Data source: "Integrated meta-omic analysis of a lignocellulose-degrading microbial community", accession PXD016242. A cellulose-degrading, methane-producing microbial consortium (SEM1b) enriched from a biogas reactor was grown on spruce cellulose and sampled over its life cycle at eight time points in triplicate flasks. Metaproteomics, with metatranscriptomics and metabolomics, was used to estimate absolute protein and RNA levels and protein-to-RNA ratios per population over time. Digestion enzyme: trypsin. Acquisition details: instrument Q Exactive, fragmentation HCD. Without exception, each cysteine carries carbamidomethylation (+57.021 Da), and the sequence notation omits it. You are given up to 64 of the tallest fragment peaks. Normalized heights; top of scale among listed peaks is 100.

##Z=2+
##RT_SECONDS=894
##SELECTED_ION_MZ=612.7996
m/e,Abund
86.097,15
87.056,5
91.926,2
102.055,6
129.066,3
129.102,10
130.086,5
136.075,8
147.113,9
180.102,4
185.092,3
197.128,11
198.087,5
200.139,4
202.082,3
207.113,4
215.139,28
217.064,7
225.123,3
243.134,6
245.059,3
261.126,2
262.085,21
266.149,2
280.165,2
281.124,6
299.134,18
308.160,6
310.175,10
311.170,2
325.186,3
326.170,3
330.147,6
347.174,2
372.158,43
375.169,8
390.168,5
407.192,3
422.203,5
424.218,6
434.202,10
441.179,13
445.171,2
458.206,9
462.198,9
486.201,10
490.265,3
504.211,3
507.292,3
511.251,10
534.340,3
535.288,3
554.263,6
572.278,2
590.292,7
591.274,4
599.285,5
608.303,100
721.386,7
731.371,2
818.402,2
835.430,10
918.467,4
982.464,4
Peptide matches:
- ELM[+15.9949]NIPSNYK (0.99)
Mods: oxidation on M3
Formula: C53H85N13O18S
Theoretical neutral mass: 1223.5856 Da
Error: -0.8 ppm
Share of listed intensity explained: 76%
From protein: Phosphoserine aminotransferase (serC, L7VLZ4)
Position in protein: 59-68
Organism: Thermoclostridium stercorarium
Measured neutral mass: 1223.585 Da
Order not shown by the fragments: E1-L2
Annotated peaks:
147.113	y(1) +K
310.175	y(2) +Y
424.218	y(3) +N
511.251	y(4) +S
608.303	y(5) +P
721.386	y(6) +I
835.430	y(7) +N
982.464	y(8) +M[+15.9949]
243.134	b(2) +EL
390.168	b(3) +M[+15.9949]
504.211	b(4) +N
129.102	y(1)-H2O
130.086	y(1)-NH3
407.192	y(3)-NH3
590.292	y(5)-H2O
591.274	y(5)-NH3
818.402	y(7)-NH3
918.467	y(8)-CH4SO
225.123	b(2)-H2O
326.170	b(3)-CH4SO
372.158	b(3)-H2O
486.201	b(4)-H2O
599.285	b(5)-H2O
102.055	a(1)
215.139	a(2)
185.092	internal PS
202.082	internal SN
261.126	internal LM[+15.9949]
262.085	internal M[+15.9949]N
281.124	internal PSN-H2O
299.134	internal PSN
325.186	internal NIP
375.169	internal LM[+15.9949]N
462.198	internal PSNY
86.097	L/I immonium
87.056	N immonium
136.075	Y immonium